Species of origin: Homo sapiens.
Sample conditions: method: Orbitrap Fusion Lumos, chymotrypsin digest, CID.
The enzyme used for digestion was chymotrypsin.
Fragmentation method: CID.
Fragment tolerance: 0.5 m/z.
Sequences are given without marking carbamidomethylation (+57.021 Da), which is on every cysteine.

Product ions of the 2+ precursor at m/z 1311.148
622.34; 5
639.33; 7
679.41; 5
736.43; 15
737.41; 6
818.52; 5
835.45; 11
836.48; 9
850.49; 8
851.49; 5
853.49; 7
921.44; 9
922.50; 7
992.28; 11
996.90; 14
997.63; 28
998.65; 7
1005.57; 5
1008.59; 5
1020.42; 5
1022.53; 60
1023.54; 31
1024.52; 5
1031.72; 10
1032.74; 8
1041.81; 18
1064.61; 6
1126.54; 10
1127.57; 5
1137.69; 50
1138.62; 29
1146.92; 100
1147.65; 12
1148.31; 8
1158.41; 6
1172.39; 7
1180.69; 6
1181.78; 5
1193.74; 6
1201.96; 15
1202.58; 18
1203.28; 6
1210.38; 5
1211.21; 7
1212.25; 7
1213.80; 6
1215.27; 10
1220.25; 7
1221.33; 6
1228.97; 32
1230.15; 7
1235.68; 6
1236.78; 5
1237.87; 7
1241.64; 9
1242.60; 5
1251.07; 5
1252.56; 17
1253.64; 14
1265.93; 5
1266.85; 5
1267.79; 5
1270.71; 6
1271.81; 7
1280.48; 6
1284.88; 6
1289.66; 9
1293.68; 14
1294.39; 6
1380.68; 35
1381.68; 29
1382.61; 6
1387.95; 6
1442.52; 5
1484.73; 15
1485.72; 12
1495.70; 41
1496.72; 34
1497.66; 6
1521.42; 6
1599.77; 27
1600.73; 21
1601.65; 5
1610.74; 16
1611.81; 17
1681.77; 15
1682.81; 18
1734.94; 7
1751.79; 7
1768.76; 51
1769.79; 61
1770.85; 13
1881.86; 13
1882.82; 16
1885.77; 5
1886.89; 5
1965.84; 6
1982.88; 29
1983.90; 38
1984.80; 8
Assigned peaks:
- 679.41: y5
- 736.43: y6 +G
- 850.49: y7 +N
- 921.44: y8 +A
- 1022.53: y9 +T
- 1137.69: y10 +D
- 1252.56: y11 +D
- 1380.68: y12 +K
- 1495.70: y13 +D
- 1610.74: y14 +D
- 1681.77: y15 +A
- 1768.76: y16 +S
- 1881.86: y17 +I
- 1982.88: y18 +T
- 992.28: y18++
- 1041.81: y19++ +V
- 1146.92: y21++ +PI
- 639.33: b6
- 853.49: b8 +TI
- 1126.54: b11 +SAD
- 1241.64: b12 +D
- 1484.73: b14 +KD
- 1599.77: b15 +D
- 1885.77: b18 +TAN
- 1005.57: y9-NH3
- 1751.79: y16-NH3
- 1965.84: y18-NH3
- 622.34: b6-NH3
- 835.45: b8-H2O
- 1682.81: b16-H2O
- 737.41: y6 M+1
- 851.49: y7 M+1
- 1023.54: y9 M+1
- 1127.57: b11 M+1
- 1138.62: y10 M+1
- 1242.60: b12 M+1
- 1253.64: y11 M+1
- 1381.68: y12 M+1
- 1485.72: b14 M+1
- 1496.72: y13 M+1
- 1600.73: b15 M+1
- 1611.81: y14 M+1
- 1769.79: y16 M+1
- 1882.82: y17 M+1
- 1886.89: b18 M+1
- 1983.90: y18 M+1
Top hit: SNQPIVTISADDKDDTANGPRFIF
Match confidence: 99%
Calculated monoisotopic mass: 2620.2769 Da
Matched intensity: 68%
Cleavages seen: 16 of 23
From protein: Cadherin-11 (CDH11, P55287)
Species: Homo sapiens
Observed mass: 2620.281 Da
Residues the ladder does not order: S1-Q3, P4-I5, P20-F24